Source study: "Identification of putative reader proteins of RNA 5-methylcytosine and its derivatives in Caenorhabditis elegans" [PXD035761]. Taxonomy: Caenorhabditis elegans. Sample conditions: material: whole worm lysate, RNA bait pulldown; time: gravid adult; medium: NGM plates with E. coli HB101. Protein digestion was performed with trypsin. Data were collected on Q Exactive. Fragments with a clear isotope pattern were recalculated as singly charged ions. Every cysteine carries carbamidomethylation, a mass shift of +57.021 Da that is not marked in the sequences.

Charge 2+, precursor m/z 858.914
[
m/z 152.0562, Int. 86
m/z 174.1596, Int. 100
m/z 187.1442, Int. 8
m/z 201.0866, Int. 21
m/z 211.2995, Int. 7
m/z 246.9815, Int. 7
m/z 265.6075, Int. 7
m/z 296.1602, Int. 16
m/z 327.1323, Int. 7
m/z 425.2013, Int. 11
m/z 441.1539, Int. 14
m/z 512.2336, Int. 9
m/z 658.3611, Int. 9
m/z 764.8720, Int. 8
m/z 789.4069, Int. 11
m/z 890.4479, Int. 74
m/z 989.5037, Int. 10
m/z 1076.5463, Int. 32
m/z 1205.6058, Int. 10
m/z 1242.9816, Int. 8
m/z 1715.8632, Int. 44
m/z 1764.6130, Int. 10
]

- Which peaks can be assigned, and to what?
  658.36 (y5) | 789.41 (y6) | 890.45 (y7) | 989.50 (y8) | 1076.55 (y9) | 1205.61 (y10) | 296.16 (b3) | 425.20 (b4) | 512.23 (b5)

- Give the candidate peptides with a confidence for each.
  - (-17.03)-QLAESESVTMQNLQR, near certain

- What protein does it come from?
  Paramyosin (unc-15, P10567), residues 809 to 823.

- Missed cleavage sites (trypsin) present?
  Count: 0.

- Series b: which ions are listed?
  b3, b4 and b5.